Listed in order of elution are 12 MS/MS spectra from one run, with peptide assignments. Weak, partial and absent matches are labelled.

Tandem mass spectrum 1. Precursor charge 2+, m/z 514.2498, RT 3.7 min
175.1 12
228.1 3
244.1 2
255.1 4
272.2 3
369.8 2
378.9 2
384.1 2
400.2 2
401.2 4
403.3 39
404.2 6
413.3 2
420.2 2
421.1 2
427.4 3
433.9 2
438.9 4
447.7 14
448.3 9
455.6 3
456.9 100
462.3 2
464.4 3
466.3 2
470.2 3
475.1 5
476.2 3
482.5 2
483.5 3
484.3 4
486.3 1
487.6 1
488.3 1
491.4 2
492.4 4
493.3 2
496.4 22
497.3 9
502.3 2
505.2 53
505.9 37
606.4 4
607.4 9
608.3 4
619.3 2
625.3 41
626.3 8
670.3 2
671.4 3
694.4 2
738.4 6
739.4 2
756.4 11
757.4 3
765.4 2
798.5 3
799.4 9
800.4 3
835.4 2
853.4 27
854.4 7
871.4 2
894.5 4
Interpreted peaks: y1 +R at 175.1 | y3 +LD at 403.3 | y6 +HTD at 756.4 | y6²⁺ at 378.9 | y7²⁺ +R at 456.9 | b5 at 625.3 | b7 +LD at 853.4 | y7-H2O at 894.5 | y7-H2O²⁺ at 447.7 | b2-NH3 at 255.1 | b5-H2O at 607.4 | b7-H2O at 835.4 | prec-H2O²⁺ at 505.2 | y3+i at 404.2 | b5+i at 626.3 | y6+i at 757.4 | b7+i at 854.4
Plausible peptides: {"DRHTDLDR": "99%"}

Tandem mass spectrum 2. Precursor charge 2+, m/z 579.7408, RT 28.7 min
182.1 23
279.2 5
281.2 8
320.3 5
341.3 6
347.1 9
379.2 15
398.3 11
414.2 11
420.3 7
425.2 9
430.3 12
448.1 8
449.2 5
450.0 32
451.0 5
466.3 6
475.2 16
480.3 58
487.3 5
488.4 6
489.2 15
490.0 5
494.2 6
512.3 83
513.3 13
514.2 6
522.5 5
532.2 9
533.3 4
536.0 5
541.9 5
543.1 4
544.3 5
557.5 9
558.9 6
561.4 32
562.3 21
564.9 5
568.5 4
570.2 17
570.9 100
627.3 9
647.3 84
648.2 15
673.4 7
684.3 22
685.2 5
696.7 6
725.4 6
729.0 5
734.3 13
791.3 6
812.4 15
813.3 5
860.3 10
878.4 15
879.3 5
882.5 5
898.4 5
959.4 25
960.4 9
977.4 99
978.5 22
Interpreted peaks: y1 +Y at 182.1 | y2 +V at 281.2 | y4 +GS at 425.2 | y5 +S at 512.3 | y6 +D at 627.3 | y7 +G at 684.3 | y8 +Q at 812.4 | b3 +SVC[Carbamidomethyl] at 347.1 | b4 +Q at 475.2 | b5 +G at 532.2 | b6 +D at 647.3 | b7 +S at 734.3 | b8 +G at 791.3 | b9 +S at 878.4 | b10 +V at 977.4 | y5-H2O at 494.2 | b9-H2O at 860.3 | b10-H2O at 959.4 | prec-H2O²⁺ at 570.9 | y5+i at 513.3 | b6+i at 648.2 | y7+i at 685.2 | y8+i at 813.3 | b9+i at 879.3 | b10+i at 978.5
Plausible peptides: {"SVC[Carbamidomethyl]QGDSGSVY": "99%"}

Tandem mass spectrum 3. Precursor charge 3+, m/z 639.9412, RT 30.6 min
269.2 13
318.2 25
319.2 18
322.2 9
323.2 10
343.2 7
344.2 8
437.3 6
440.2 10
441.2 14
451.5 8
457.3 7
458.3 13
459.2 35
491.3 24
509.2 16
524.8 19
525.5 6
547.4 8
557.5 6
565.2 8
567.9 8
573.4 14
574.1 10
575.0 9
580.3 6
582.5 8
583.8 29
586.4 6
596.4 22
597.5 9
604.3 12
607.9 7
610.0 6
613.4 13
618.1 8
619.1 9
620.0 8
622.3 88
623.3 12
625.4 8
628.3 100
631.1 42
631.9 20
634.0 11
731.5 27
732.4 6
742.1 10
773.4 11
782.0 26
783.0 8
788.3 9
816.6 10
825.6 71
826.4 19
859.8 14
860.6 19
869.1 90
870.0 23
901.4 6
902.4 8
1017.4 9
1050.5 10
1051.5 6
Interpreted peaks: y2 +SY at 269.2 | y4 +TS at 457.3 | y5 +R at 613.4 | y6 +C[Carbamidomethyl] at 773.4 | y7 +E at 902.4 | y8 +D at 1017.4 | b6 at 788.3 | b7 +I at 901.4 | b9²⁺ +DE at 573.4 | b11²⁺ +C[Carbamidomethyl]R at 731.5 | b12²⁺ +T at 782.0 | b13²⁺ +S at 825.6 | b14²⁺ +S at 869.1 | prec-H2O³⁺ at 634.0
Plausible peptides: {"RLNC[Carbamidomethyl]EDIDEC[Carbamidomethyl]RTSSY": "99%"}

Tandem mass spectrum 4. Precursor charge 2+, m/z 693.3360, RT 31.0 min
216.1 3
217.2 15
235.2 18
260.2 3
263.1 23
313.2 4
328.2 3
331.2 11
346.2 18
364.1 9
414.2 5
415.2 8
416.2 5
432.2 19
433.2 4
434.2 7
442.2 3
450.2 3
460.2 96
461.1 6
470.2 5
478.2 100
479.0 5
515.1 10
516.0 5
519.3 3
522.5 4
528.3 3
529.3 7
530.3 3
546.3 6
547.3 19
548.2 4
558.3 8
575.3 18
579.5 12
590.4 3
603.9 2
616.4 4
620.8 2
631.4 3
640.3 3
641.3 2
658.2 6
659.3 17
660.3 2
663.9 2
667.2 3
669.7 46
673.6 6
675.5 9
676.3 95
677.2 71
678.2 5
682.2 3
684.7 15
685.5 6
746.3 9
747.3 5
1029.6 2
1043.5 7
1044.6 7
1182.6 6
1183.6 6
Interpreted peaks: y6 at 631.4 | y7 +D at 746.3 | y10 +PTV at 1043.5 | y11²⁺ +N at 579.5 | b6 at 640.3 | b11 at 1182.6 | prec-H2O²⁺ at 684.7 | y7+i at 747.3
Plausible peptides: {"IDNPTVDDRGVGQ": "30%", "MAKEMSEFLSRG": "20%"}

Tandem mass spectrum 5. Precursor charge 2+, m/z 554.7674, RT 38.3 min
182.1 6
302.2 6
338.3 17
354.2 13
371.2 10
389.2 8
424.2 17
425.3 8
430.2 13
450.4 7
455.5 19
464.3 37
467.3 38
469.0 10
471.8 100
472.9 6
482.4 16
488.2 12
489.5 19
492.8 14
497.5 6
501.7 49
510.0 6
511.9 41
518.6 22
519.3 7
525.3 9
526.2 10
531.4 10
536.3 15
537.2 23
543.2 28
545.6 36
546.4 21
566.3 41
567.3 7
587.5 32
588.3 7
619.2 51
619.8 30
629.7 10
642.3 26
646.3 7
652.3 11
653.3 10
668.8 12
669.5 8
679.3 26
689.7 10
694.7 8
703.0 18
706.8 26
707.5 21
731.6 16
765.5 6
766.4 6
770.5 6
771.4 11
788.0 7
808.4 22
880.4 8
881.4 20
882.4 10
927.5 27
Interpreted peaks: y1 +Y at 182.1 | y2 +R at 338.3 | y3 +E at 467.3 | y4 +V at 566.3 | y5 +L at 679.3 | y6 +E at 808.4 | y7²⁺ +Q at 469.0 | y8²⁺ +G at 497.5 | b4 at 430.2 | b5 +L at 543.2 | b6 +V at 642.3 | b7 +E at 771.4 | b8 +R at 927.5 | b8²⁺ at 464.3 | y3-NH3 at 450.4 | b5-H2O at 525.3 | b5-NH3 at 526.2 | prec-H2O²⁺ at 545.6 | y4+i at 567.3
Plausible peptides: {"N[Deamidated]GQELVERY": "95%"}

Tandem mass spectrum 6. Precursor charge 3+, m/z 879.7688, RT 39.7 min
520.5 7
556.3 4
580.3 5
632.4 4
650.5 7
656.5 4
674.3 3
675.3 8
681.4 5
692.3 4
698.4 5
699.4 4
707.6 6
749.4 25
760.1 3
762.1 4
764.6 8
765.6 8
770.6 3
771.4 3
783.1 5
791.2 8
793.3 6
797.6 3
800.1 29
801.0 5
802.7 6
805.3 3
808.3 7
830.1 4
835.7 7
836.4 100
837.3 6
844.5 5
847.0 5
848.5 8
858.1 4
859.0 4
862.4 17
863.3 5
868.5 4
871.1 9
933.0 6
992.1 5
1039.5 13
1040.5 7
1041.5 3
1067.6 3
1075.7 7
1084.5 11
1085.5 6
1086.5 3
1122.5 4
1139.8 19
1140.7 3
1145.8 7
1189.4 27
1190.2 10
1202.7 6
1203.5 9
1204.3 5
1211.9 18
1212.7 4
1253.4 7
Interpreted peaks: y6 at 656.5 | y10 at 1039.5 | y24²⁺ at 1211.9 | b16²⁺ at 800.1 | b17²⁺ +P at 848.5 | b23²⁺ at 1139.8 | b24²⁺ +V at 1189.4 | y10+i at 1040.5
Plausible peptides: {"SQPISEASRGSEAINAPGDNPAKVQN": "99%"}

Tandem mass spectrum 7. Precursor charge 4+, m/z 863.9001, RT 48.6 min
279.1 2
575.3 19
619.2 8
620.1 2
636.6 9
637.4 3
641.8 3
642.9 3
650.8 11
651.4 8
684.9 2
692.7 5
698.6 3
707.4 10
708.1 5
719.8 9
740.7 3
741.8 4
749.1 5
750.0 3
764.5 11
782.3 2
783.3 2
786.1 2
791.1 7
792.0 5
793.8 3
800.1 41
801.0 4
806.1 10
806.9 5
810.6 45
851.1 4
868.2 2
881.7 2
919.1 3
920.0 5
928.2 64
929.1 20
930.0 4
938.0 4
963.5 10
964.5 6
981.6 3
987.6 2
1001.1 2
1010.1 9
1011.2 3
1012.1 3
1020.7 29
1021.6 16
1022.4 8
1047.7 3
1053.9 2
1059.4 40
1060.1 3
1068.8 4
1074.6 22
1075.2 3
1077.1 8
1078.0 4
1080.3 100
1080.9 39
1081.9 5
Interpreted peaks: y2 +PY at 279.1 | y16²⁺ at 928.2 | y16³⁺ at 619.2 | y17²⁺ +A at 963.5 | y18²⁺ +N at 1020.7 | y19²⁺ +I at 1077.1 | y30³⁺ at 1080.3 | b13²⁺ at 650.8 | b14²⁺ +I at 707.4 | b15²⁺ +N at 764.5 | b16²⁺ +A at 800.1 | b8-H2O at 782.3 | y28³⁺ or b29-H2O³⁺ at 1010.1
Plausible peptides: {"SQPISEASRGSEAINAPGDN[Deamidated]PAKVQNHC[Carbamidomethyl]QEPY": "50%", "SQPISEASRGSEAINAPGDNPAKVQN[Deamidated]HC[Carbamidomethyl]QEPY": "30%", "SQPISEASRGSEAINAPGDNPAKVQNHC[Carbamidomethyl]Q[Deamidated]EPY": "5%", "SQPISEASRGSEAINAPGDNPAKVQ[Deamidated]NHC[Carbamidomethyl]QEPY": "5%"}

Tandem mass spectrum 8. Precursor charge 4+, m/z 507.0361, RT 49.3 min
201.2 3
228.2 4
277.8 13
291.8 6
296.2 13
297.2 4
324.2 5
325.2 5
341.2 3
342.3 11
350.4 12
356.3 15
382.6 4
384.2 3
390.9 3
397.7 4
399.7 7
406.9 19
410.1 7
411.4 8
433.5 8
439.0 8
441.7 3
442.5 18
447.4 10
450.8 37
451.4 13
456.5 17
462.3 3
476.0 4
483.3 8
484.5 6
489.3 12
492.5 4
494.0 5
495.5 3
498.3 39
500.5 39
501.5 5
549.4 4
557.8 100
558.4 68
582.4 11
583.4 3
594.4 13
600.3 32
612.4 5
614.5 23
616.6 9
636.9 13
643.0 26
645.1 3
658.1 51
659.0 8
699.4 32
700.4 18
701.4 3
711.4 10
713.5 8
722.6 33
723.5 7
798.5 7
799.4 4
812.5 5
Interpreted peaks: y5 at 600.3 | y8²⁺ +GQD at 450.8 | y9²⁺ +V at 500.5 | y10²⁺ +D at 557.8 | y11²⁺ +L at 614.5 | y12²⁺ +S at 658.1 | y13²⁺ +E at 722.6 | y17³⁺ at 643.0 | b2 +VQ at 228.2 | b3 +R at 384.2 | b4 +V at 483.3 | b5 +V at 582.4 | b6 +E at 711.4 | b7 +S at 798.5 | b8²⁺ +L at 456.5 | b6²⁺ or a3 at 356.3 | b5+i at 583.4 | b7+i at 799.4
Plausible peptides: {"VQRVVESLDVGQDRVRVA": "99%"}

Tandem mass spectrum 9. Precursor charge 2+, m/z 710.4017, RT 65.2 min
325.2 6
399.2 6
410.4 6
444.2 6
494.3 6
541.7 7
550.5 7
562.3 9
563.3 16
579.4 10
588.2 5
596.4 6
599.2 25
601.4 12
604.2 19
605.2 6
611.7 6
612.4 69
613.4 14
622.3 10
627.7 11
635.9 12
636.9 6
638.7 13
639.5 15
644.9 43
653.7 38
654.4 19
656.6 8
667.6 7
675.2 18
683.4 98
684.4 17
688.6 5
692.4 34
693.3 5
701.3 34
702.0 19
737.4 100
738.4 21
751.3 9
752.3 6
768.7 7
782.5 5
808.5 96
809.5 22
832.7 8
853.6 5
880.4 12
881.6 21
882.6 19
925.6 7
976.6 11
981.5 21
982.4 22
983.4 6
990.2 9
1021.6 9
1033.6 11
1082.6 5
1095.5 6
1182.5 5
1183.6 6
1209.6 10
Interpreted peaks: y5 at 444.2 | y7 +PA at 612.4 | y8 +A at 683.4 | y9 +V at 782.5 | y10 +A at 853.6 | y12 +PA at 1021.6 | b3 +REL at 399.2 | b7 at 737.4 | b8 +A at 808.5 | b10 +PA at 976.6 | b11 +G at 1033.6 | b13²⁺ +PA at 601.4 | b14²⁺ +S at 644.9 | b5-NH3 at 550.5 | b13-H2O at 1183.6 | prec-H2O²⁺ at 701.3 | y7+i at 613.4 | y8+i at 684.4 | b7+i at 738.4 | b8+i at 809.5
Plausible peptides: {"RELPAAVAPAGPASL": "99%"}

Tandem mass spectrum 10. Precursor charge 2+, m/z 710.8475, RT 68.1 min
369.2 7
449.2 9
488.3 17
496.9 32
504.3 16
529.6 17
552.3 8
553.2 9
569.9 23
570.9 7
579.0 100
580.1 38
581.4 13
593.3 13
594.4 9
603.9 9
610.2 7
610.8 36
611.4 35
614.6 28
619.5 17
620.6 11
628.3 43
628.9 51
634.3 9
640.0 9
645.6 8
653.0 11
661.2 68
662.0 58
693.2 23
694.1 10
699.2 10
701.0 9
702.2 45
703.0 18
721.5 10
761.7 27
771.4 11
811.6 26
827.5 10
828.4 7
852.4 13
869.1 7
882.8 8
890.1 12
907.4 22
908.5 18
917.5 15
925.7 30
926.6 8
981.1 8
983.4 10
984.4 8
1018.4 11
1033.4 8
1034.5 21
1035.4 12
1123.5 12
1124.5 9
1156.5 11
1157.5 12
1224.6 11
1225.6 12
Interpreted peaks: y5 at 593.3 | y6 +Q at 721.5 | y7 +W at 907.4 | y9 +SE at 1123.5 | y10 +T at 1224.6 | y11²⁺ +P at 661.2 | b10 at 1156.5 | b10²⁺ at 579.0 | b11²⁺ +V at 628.3 | prec-H2O²⁺ at 702.2 | y9+i at 1124.5
Plausible peptides: {"VPTSEWQRGDVF": "99%"}

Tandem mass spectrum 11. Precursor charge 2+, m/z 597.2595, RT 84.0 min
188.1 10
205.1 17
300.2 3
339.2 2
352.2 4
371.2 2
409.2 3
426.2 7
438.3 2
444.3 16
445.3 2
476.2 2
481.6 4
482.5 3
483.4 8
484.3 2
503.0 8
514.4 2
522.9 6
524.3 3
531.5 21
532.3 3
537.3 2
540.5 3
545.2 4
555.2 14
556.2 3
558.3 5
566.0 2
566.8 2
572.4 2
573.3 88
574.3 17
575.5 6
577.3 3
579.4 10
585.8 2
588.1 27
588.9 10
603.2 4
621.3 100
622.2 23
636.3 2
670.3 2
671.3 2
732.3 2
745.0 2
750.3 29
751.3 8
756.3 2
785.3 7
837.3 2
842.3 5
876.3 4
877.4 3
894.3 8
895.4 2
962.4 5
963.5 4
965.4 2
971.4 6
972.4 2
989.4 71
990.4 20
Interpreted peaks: y1 +W at 205.1 | y2 +F at 352.2 | y3 +G at 409.2 | y4 +D at 524.3 | y5 +P at 621.3 | y6 +E at 750.3 | y7 +S at 837.3 | y8 +G at 894.3 | b3 +VAE at 300.2 | b5 +GS at 444.3 | b6 +E at 573.3 | b7 +P at 670.3 | b8 +D at 785.3 | b9 +G at 842.3 | b10 +F at 989.4 | y1-NH3 at 188.1 | y5-H2O at 603.2 | y6-H2O at 732.3 | y8-H2O at 876.3 | b4-H2O at 339.2 | b5-H2O at 426.2 | b6-H2O at 555.2 | b10-H2O at 971.4 | prec-H2O²⁺ at 588.1 | b5+i at 445.3 | b6-H2O+i at 556.2 | b6+i at 574.3 | y5+i at 622.2 | y6+i at 751.3 | y8-H2O+i at 877.4 | y8+i at 895.4 | b10-H2O+i at 972.4 | b10+i at 990.4
Plausible peptides: {"VAEGSEPDGFW": "99%"}

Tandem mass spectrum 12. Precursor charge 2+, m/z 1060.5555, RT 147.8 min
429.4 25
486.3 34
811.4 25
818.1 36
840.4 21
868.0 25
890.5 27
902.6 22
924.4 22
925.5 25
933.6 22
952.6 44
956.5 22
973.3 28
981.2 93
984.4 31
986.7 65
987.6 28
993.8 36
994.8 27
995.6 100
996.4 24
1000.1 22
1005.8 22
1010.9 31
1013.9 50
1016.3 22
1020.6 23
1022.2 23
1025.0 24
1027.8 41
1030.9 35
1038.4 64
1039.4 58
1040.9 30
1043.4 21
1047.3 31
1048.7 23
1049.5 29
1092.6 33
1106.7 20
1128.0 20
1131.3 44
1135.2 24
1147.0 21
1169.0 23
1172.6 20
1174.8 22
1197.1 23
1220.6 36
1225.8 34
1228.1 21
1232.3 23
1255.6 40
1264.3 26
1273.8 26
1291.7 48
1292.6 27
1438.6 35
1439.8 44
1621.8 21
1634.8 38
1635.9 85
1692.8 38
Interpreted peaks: y13 at 1291.7 | y14 +F at 1438.6 | y16 +PV at 1634.8 | y16²⁺ at 818.1 | b5 at 486.3 | b8-H2O at 811.4 | b10-H2O at 925.5 | b11-H2O at 1038.4 | y13+i at 1292.6
Plausible peptides: {"TPTGEPVFGGLPQN[Deamidated]ASLIAHL": "50%", "TPTGEPVFGGLPQ[Deamidated]NASLIAHL": "5%"}

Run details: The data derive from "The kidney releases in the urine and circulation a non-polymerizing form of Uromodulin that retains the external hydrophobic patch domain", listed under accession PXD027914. Sample: Homo sapiens. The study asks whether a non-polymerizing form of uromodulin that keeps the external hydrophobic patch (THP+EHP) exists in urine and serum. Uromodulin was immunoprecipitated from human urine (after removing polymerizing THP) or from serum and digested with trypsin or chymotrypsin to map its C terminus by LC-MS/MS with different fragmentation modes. Sample details: method: Orbitrap Fusion Lumos, chymotrypsin digest, CID. Digestion of the proteins employed chymotrypsin. Precursors were fragmented using CID. Fragment masses are of low resolution, good to about 0.5 m/z.